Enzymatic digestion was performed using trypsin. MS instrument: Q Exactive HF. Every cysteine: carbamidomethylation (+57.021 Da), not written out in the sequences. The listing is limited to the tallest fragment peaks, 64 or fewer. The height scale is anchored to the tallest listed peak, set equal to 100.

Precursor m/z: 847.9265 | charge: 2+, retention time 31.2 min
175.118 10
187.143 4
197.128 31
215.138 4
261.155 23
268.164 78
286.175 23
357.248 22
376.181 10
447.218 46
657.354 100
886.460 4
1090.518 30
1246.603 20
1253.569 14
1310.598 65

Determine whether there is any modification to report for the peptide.
Yes. Modification entry: oxidation on M8.

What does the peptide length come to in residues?
16 residues in total.

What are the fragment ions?
a2: 187.143
b2-18: 197.128
b2: 215.138
y2: 261.155
b3-18: 268.164
b3: 286.175
y3: 376.181
y4: 447.218
y6: 657.354
y8: 886.460
y10: 1090.518
y12-64: 1246.603
y11: 1253.569
y12: 1310.598

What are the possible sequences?
LTAVGYGM(+15.99)TQPIADNK - very strong, 99%

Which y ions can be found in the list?
y2, y3, y4, y6, y8, y10, y11 and y12.